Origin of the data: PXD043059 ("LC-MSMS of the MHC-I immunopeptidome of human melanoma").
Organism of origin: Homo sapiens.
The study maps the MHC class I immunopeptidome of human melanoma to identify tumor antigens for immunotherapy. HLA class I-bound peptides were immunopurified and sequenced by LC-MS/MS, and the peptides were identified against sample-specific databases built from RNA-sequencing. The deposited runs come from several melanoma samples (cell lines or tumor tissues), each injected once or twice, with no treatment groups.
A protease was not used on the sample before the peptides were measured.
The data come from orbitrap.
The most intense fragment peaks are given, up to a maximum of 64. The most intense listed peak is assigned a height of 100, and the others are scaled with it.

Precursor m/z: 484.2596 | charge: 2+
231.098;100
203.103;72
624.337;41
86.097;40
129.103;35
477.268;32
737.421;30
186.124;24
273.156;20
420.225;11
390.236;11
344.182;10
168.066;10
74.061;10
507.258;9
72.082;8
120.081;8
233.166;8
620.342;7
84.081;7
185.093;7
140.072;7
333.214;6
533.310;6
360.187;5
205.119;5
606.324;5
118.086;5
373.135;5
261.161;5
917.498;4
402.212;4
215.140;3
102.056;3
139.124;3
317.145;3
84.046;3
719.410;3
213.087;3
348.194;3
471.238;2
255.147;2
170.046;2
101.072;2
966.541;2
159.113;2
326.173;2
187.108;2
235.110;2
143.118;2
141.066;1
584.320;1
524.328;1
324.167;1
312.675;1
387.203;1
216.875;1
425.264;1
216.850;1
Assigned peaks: y1 +V = 118.086 | y2 +S = 205.119 | y3 +K = 333.214 | y4 +G = 390.236 | y5 +S = 477.268 | y6 +F = 624.337 | y6(2+) = 312.675 | y7 +I = 737.421 | b2 +TE = 231.098 | b3 +I = 344.182 | y2-H2O = 187.108 | y6-H2O = 606.324 | y7-H2O = 719.410 | b2-H2O = 213.087 | b3-H2O = 326.173 | a1 = 74.061 | a2 = 203.103 | GK internal = 186.124 | IF-CO internal = 233.166 | FS internal = 235.110 | SGK-H2O internal = 255.147 | IF internal = 261.161 | SGK internal = 273.156 | IFS internal = 348.194 | SGKS internal = 360.187 | FSGK internal = 420.225 | Imm-V = 72.082 | Imm-E-H2O = 84.046 | Imm-K-NH3 = 84.081 | Imm-L/I = 86.097 | Imm-E = 102.056 | Imm-F = 120.081
Best match: TEIFSGKSV
Confidence: 0.99
Competing matches: none found
PTMs: none; Bonds covered: 7 of 8; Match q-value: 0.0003; Protein: Tyrosine-protein phosphatase non-receptor type 23 (PTPN23, Q9H3S7); Position in protein: 97-105; Taxon: Homo sapiens; Measured neutral mass: 966.505 Da; Residues the ladder does not order: T1-E2